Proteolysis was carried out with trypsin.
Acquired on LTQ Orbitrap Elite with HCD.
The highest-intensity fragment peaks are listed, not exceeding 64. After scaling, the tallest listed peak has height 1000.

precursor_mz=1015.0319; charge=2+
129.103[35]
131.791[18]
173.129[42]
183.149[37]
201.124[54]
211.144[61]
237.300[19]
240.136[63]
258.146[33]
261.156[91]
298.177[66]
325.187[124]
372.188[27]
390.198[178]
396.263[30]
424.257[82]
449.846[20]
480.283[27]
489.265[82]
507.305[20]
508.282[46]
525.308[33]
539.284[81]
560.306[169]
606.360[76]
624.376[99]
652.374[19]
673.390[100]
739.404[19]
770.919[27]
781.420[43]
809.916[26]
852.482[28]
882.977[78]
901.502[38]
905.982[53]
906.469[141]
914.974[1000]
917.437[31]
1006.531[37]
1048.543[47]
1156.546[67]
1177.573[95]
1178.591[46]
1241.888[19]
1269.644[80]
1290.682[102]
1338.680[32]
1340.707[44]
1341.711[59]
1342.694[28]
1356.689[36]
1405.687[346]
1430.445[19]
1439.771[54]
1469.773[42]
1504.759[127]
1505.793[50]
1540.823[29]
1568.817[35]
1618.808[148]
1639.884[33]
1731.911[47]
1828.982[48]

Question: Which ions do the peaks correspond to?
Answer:
261.156 → y2
390.198 → y3
489.265 → y4
560.306 → y5
673.390 → y6
901.502 → y8
1048.543 → y9
1177.573 → y10
1290.682 → y11
1405.687 → y12
1504.759 → y13
1618.808 → y14
809.916 → y14^2
1731.911 → y15
914.974 → y16^2
201.124 → b2
298.177 → b3
525.308 → b5
624.376 → b6
739.404 → b7
852.482 → b8
1356.689 → b12
1469.773 → b13
1540.823 → b14
1639.884 → b15
372.188 → y3-H2O
882.977 → y16-CH4SO^2
905.982 → y16-H2O^2
906.469 → y16-NH3^2
508.282 → b5-NH3
606.360 → b6-H2O
1338.680 → b12-H2O
173.129 → a2
1006.531 → precursor-NH3^2
183.149 → internal LP-CO
211.144 → internal LP
240.136 → internal EK-H2O
258.146 → internal EK
325.187 → internal PLN
424.257 → internal PLNV
539.284 → internal PLNVD
652.374 → internal PLNVDL

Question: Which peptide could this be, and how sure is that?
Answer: SLPLNVDLEM[Oxidation]EVIAVEKN
Estimated probability: 99%

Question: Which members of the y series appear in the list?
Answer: y2, y3, y4, y5, y6, y8, y9, y10, y11, y12, y13, y14, y15 and y16.

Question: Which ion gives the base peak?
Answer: m/z 914.974 is labelled y16^2, which refers to the last 16 residues (PLNVDLEMEVIAVEKN), charge 2+.

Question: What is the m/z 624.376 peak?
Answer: m/z: 624.376 | Ion: b6 | Description: the first 6 residues (SLPLNV), charge 1+